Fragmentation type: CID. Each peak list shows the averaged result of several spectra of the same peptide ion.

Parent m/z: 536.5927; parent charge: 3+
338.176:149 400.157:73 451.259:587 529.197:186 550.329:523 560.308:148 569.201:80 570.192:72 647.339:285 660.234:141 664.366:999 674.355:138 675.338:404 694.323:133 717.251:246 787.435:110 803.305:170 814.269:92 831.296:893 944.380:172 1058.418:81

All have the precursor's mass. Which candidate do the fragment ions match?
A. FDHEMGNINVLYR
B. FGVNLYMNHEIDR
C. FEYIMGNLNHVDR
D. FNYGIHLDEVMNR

Pick A, FDHEMGNINVLYR. How many b and y ions match? 11 for A, 0 for B, 0 for C and 0 for D.

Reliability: 99%
Fragment annotation: y5 at 664.366 | b7 at 831.296 | y3 at 451.259 | y4 at 550.329 | y5-17 at 647.339 | b6 at 717.251 | b4 at 529.197 | b8 at 944.380 | a7 at 803.305 | y2 at 338.176 | b5 at 660.234 | b7-17 at 814.269 | b9 at 1058.418 | b3 at 400.157